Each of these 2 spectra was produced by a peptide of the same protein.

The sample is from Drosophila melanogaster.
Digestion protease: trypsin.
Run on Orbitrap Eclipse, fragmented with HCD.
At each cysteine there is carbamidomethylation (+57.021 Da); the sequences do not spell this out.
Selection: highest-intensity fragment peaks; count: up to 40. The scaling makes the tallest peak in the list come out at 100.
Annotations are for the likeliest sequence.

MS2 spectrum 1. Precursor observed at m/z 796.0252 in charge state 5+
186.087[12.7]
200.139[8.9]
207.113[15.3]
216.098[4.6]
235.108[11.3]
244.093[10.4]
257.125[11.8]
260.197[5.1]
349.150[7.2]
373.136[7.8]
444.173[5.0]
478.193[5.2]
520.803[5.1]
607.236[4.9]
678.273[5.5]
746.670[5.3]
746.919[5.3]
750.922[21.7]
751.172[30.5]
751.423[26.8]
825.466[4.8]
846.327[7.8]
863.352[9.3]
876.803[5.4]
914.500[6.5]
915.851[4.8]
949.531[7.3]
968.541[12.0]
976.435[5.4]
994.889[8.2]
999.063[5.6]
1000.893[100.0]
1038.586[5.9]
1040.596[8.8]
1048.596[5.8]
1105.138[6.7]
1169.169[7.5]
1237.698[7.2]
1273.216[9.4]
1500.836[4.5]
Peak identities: y2+ +LK = 260.197 | y9+ = 1040.596 | y9++ = 520.803 | y16++ = 949.531 | y17++ +V = 999.063 | y18++ +V = 1048.596 | y19++ +L = 1105.138 | y20++ +Q = 1169.169 | y21++ +H = 1237.698 | y21+++ = 825.466 | y22++ +A = 1273.216 | y24+++ +TV = 915.851 | y26+++ +GT = 968.541 | y27++ +P = 1500.836 | y27+++ = 1000.893 | y28+++ +L = 1038.586 | b2+ +YA = 235.108 | b3+ +N = 349.150 | b4+ +E = 478.193 | b5+ +E = 607.236 | b6+ +A = 678.273 | b8+ +AN = 863.352 | b9+ +L = 976.435 | b8-NH3+ = 846.327 | a2+ = 207.113 | int(AN) = 186.087 | int(NE-CO) = 216.098 | int(NE) = 244.093 | int(AAN) = 257.125 | int(NEE) = 373.136 | int(ANEE) = 444.173
Peptide matches:
#1 YANEEAANLPGTTVAHQLVVAIRQKCTPEEVVNILK	firm

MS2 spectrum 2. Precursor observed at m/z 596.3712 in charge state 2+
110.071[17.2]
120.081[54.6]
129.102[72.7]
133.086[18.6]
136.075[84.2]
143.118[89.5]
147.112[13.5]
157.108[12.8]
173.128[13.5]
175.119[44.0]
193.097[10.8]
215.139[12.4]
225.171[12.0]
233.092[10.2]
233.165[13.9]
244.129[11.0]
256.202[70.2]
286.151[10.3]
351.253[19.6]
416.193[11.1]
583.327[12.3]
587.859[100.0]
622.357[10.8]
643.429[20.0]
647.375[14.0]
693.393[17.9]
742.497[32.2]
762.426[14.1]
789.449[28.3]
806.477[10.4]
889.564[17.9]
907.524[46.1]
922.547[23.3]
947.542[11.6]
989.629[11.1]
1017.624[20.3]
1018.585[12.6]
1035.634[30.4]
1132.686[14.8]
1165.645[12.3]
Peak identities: y1+ +R = 175.119 | y7+ = 922.547 | y8+ +L = 1035.634 | b5+ = 643.429 | b6+ +V = 742.497 | b7+ +F = 889.564 | b8+ +Q = 1017.624 | y1-H2O+ = 157.108 | y2-NH3+ = 286.151 | a8+ = 989.629 | parent-NH3++ = 587.859 | imm F = 120.081
Peptide matches:
#1 RLFLIVFQR	firm

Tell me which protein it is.
Nuclear cap-binding protein subunit 1 (Cbp80, Q7K4N3).

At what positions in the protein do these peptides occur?
YANEEAANLPGTTVAHQLVVAIRQKCTPEEVVNILK (490-525), RLFLIVFQR (718-726).

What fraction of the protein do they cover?
45 of 800 residues; coverage 6%.